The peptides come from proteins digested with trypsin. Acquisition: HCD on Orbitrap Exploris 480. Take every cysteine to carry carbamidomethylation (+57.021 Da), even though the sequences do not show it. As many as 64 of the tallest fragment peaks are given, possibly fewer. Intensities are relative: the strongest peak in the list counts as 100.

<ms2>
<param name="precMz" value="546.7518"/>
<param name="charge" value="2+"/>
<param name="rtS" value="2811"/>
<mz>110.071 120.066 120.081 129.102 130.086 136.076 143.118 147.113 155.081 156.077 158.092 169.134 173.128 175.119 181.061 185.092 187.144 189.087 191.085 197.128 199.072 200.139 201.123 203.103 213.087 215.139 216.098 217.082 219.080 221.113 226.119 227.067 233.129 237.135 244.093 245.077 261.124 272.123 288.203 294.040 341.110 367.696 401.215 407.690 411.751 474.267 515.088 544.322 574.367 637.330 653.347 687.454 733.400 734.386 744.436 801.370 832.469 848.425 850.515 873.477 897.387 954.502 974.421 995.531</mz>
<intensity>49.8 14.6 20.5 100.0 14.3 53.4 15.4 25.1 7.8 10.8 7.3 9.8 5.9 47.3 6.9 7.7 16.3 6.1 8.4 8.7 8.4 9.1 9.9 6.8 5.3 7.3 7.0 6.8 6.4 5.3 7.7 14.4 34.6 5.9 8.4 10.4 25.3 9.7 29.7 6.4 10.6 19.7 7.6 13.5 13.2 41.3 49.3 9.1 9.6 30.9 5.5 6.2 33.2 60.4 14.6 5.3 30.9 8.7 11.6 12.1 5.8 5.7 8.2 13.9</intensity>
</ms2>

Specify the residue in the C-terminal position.
Arginine, R.

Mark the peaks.
y1 (175.12); y2 (288.20); y4 (474.27); y5 (637.33); y6 (734.39); y6 2+ (367.70); y7 (848.43); b2 (245.08); y1-NH3 (158.09); b2-H2O (227.07); b3-H2O (341.11); a2 (217.08); imm Y (136.08)

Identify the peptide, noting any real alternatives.
EDNPYGELR
Probability: 99%

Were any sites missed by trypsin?
Missed cleavages: none.